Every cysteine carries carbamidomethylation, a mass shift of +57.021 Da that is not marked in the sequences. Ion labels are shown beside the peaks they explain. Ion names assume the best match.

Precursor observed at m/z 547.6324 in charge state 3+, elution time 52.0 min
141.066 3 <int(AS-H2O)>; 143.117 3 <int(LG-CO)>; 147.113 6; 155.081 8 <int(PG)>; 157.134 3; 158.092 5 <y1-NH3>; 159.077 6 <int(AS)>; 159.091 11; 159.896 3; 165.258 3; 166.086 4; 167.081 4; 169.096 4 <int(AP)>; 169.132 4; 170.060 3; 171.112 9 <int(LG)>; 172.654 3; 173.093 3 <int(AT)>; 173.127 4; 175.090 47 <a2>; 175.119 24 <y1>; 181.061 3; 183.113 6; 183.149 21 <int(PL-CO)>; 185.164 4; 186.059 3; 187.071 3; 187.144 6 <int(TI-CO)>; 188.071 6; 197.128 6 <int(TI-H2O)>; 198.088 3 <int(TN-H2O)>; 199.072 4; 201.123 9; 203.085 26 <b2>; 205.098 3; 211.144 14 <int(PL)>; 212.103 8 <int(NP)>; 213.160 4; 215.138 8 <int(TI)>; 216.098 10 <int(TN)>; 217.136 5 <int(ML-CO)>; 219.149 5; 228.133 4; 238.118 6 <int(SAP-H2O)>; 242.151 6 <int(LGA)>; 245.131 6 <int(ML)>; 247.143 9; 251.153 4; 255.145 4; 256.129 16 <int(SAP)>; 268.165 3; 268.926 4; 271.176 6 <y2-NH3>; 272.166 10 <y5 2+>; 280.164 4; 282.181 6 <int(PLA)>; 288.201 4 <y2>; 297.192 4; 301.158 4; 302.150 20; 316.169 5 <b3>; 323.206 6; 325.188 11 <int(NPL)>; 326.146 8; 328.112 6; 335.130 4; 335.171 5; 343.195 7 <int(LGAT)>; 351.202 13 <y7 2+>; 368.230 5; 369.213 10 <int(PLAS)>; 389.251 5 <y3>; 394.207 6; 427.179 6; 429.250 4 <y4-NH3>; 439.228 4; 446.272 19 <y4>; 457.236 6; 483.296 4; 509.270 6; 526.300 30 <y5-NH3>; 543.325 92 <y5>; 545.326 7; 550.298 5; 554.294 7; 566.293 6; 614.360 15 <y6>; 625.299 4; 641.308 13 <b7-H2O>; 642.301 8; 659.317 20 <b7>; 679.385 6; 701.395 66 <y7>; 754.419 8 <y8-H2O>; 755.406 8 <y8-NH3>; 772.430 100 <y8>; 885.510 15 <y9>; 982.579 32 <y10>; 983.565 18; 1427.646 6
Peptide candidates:
1. AMLGATNPLASAPGTIR, probability 99%
Molecular formula: C70H121N21O22S
Precursor error: +2.3 ppm
Intensity explained: 72%
Bonds covered: 12 of 16
Organism: Madurella mycetomatis
Measured neutral mass: 1639.875 Da
Residues the ladder does not order: A1-M2, G4-N7

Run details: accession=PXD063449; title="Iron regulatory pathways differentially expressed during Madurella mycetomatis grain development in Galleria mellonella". Sample: Madurella mycetomatis. Conditions of this sample: strain: MM55; material: mycelia; treatment: iron limitation; time: 7 days; medium: iron-deplete yeast nitrogen base with glucose and glutamine, pH 6.5; extract: SDS lysate, FASP tryptic digest. The protease here was trypsin. For these measurements the instrument was Q Exactive and fragmentation was done by HCD.